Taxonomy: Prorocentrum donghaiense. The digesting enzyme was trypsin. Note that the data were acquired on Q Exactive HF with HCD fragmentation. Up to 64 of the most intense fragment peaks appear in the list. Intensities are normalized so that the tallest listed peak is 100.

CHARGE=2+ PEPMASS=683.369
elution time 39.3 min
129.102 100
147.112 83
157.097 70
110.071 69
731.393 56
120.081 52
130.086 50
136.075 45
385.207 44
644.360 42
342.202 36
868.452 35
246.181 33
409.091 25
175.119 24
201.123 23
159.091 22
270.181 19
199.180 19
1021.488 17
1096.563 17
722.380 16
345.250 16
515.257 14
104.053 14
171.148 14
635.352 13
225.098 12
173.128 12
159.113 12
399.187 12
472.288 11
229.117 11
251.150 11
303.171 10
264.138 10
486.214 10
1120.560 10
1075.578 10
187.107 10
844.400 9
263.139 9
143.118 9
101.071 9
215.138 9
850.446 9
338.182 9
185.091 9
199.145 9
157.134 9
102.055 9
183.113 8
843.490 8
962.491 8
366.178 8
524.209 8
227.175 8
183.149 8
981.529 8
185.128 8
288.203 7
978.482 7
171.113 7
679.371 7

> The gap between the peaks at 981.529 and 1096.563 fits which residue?
The gap comes to 115.034. The residue that fits is aspartate (D), residue mass 115.027.

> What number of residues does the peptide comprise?
The peptide has 12 residues.

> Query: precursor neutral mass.
Neutral mass = 2 × (m/z − 1.00728) = 1364.723 Da.

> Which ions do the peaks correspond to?
- 147.112: y1 +K
- 246.181: y2 +V
- 345.250: y3 +V
- 644.360: y6 +PSD
- 731.393: y7 +S
- 868.452: y8 +H
- 981.529: y9 +L
- 1096.563: y10 +D
- 157.097: b1 +(+43.01)-L
- 270.181: b2 +I
- 385.207: b3 +D
- 635.352: b5 +LH
- 722.380: b6 +S
- 1021.488: b9 +PSD
- 1120.560: b10 +V
- 130.086: y1-NH3
- 850.446: y8-H2O
- 129.102: a1
- 171.148: VV-CO internal
- 185.091: SP internal
- 199.145: VV internal
- 201.123: ID-CO internal
- 225.098: HS internal
- 229.117: ID internal
- 251.150: LH internal
- 338.182: LHS internal
- 342.202: IDL internal
- 366.178: DLH internal
- 399.187: PSDV internal
- 110.071: immonium H

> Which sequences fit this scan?
(+43.01)-LIDLHSPSDVVK (confidence 0.90)